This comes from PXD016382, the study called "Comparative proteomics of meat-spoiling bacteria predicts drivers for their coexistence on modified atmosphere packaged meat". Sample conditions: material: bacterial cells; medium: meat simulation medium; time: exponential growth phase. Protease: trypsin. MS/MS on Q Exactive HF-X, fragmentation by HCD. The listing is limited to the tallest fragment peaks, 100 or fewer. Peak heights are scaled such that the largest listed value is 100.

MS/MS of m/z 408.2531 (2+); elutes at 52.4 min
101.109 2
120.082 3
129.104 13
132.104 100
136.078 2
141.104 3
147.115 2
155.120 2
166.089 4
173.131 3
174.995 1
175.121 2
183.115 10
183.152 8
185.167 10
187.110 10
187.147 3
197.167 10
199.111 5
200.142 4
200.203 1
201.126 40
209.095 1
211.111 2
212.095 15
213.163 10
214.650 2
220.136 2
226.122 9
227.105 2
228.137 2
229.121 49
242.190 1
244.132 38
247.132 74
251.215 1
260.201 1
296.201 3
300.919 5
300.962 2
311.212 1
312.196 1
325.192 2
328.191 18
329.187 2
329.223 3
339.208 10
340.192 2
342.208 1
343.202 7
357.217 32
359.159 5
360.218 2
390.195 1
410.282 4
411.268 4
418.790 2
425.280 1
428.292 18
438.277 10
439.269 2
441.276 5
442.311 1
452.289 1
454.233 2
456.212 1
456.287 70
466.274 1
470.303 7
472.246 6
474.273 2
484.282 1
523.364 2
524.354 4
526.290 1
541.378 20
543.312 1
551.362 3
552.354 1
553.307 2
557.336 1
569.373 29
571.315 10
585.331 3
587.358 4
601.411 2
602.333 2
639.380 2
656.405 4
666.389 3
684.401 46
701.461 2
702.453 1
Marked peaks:
132.104: y1 +L
247.132: y2 +D
360.218: y3 +I
244.132: b2 +KD
357.217: b3 +L
456.287: b4 +V
569.373: b5 +I
684.401: b6 +D
229.121: y2-H2O
342.208: y3-H2O
441.276: y4-H2O
226.122: b2-H2O
227.105: b2-NH3
339.208: b3-H2O
340.192: b3-NH3
438.277: b4-H2O
220.136: b4-NH3++
551.362: b5-H2O
666.389: b6-H2O
101.109: a1
329.223: a3
428.292: a4
541.378: a5
656.405: a6
185.167: internal LV-CO
213.163: internal LV
328.191: internal DLV
Peptide: KDLVIDL
ID confidence: 99%
Mods: none; Calculated mass: 814.4800 Da; Precursor error: +14.2 ppm; Intensity explained: 69%; Protein match: MBL fold metallo-hydrolase (RAK27_07335, A0AAW9JXV8); Protein positions: 242-248; Species: Carnobacterium maltaromaticum; Neutral mass: 814.492 Da; Order not shown by the fragments: K1-D2